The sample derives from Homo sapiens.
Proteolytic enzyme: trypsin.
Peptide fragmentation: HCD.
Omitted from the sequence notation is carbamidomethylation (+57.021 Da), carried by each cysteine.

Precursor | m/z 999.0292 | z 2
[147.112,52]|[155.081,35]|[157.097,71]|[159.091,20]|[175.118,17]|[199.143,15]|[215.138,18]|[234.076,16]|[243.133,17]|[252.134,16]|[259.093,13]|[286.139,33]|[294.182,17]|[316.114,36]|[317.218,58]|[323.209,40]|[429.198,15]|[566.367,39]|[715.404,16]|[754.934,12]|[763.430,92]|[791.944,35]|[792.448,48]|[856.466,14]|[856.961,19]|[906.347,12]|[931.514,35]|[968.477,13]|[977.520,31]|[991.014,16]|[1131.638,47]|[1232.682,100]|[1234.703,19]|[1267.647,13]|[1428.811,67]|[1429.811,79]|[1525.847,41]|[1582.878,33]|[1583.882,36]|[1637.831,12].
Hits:
- [Carbamyl]-LEEGPPVTTVLTREDGLK (secure)
Modifications: carbamylation on the N-terminus | Formula: C86H145N23O31 | Theoretical neutral mass: 1996.0477 Da | Precursor mass error: -1.9 ppm | Explained intensity: 75% | Cleavages seen: 10 of 17 | Protein: Pyruvate dehydrogenase E1 component subunit alpha, somatic form, mitochondrial (PDHA1, P08559) | Protein's organism: Homo sapiens
Fragment ions: 147.112 [y1] | 317.218 [y3] | 931.514 [y8] | 1131.638 [y10] | 1232.682 [y11] | 1428.811 [y13] | 1525.847 [y14] | 763.430 [y14++] | 1582.878 [y15] | 791.944 [y15++] | 856.466 [y16++] | 157.097 [b1] | 286.139 [b2] | 155.081 [internal-GP] | 215.138 [internal-LT] | 252.134 [internal-GPP] | 259.093 [internal-EE] | 294.182 [internal-PPV] | 316.114 [internal-EEG] | 792.448 [y15++ iso1] | 856.961 [y16++ iso1] | 1429.811 [y13 iso1] | 1583.882 [y15 iso1]